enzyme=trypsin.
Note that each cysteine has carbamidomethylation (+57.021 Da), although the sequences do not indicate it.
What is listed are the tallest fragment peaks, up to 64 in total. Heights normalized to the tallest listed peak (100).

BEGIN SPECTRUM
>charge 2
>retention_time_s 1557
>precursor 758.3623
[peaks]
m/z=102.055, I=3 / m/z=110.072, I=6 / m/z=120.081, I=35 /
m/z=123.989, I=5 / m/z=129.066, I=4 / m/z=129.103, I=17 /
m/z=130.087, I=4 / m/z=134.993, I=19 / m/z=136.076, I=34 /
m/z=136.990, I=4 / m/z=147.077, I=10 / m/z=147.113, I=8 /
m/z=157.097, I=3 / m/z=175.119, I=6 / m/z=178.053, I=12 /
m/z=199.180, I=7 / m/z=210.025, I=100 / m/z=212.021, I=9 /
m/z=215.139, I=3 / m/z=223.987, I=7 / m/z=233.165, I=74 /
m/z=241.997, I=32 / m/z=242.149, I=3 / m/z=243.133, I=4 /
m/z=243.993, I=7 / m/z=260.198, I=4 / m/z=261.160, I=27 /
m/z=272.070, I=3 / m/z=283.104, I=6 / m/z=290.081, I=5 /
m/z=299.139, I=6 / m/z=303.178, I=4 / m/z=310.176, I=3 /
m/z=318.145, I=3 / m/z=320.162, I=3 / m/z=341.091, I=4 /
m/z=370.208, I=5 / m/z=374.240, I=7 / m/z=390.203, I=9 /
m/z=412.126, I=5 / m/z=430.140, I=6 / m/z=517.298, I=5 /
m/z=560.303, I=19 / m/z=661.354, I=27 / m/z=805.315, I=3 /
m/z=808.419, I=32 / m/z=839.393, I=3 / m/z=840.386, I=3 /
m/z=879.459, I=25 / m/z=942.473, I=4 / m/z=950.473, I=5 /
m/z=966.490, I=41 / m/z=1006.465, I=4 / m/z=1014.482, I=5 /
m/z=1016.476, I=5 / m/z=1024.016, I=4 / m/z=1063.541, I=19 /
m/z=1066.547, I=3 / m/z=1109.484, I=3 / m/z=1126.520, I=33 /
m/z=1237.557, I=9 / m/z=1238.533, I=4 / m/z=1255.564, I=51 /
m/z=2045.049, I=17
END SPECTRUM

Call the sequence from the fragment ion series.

Precursor record: m/z 758.3623 | charge 2+ | neutral mass 1514.710 Da.

Stepping through the y ions from the C-terminus, beginning from water plus a proton (19.018):
y1 147.113: +128.095 = K
y2 260.198: +113.085 = L/I
y3 374.240: +114.042 = N
y? 560.303: +186.063 = a gap, perhaps W, or A + D, or E + G
y? 661.354: +101.051 = T
y? 808.419: +147.065 = F
y? 879.459: +71.040 = A
y? 966.490: +87.031 = S
y? 1126.520: +160.030 = C(+57.02)
y? 1255.564: +129.044 = E
Interval from the last y ion to the full peptide (MH+): 260.15 = a gap, perhaps F + L/I

The b series is read from the N-terminus and starts from a proton (1.007):
b2 261.160: +260.153 = a gap, perhaps F + L/I
b3 390.203: +129.043 = E

These steps get as far as <gap 260.153>ECSAFT<gap 186.063>NLK, leaving the gaps open. L = Leu or Ile.

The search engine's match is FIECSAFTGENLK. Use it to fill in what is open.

260.153 Da is FI, whose residues add up to 260.152.
186.063 Da is GE, whose residues add up to 186.064.
Total: 1514.708 Da calculated, 1514.710 Da from the precursor.

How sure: almost certain
Ions assigned: 233.165 a2; 1255.564 y11; 966.490 y9; 120.081 F immonium; 1126.520 y10; 808.419 y7; 261.160 b2; 661.354 y6; 879.459 y8; 560.303 y5; 129.103 y1-H2O; 390.203 b3; 1237.557 y11-H2O; 147.113 y1; 374.240 y3; 290.081 int EC; 130.087 y1-NH3; 243.133 int IE; 260.198 y2; 1109.484 y10-NH3; 272.070 int EC-H2O; 102.055 E immonium; 320.162 int AFT; 215.139 int IE-CO